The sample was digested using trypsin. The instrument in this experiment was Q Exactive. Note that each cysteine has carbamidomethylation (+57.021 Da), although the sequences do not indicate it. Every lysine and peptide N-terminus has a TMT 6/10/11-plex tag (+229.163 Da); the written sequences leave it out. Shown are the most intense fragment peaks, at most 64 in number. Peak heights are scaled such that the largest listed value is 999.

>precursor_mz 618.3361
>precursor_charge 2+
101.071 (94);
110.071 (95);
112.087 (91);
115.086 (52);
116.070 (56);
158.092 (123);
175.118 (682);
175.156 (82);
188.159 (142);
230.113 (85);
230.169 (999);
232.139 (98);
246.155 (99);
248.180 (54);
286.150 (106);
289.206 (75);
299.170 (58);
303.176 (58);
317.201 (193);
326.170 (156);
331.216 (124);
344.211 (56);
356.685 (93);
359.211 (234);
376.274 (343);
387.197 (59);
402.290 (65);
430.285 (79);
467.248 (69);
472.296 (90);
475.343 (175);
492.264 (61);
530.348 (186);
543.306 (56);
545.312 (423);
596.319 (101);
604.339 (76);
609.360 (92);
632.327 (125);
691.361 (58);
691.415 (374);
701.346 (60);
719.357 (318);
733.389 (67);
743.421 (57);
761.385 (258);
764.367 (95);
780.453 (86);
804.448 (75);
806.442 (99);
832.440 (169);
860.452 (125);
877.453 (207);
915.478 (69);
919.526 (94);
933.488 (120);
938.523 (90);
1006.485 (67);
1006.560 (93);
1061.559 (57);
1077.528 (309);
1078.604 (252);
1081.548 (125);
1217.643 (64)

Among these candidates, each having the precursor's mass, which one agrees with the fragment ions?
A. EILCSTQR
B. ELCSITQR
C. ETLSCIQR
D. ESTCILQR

ELCSITQR (B).

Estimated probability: 99%
Fragment matches: 101.071: immonium Q | 112.087: immonium R-NH3 | 158.092: y1-NH3 | 175.118: y1 | 230.169: whole tag | 286.150: y2-NH3 | 303.176: y2 | 331.216: a1 | 359.211: b1 | 387.197: y3-NH3 | 472.296: b2 | 604.339: y5 | 632.327: b3 | 691.361: a4 | 701.346: b4-H2O | 719.357: b4 | 764.367: y6 | 804.448: a5 | 832.440: b5 | 877.453: y7 | 915.478: b6-H2O | 933.488: b6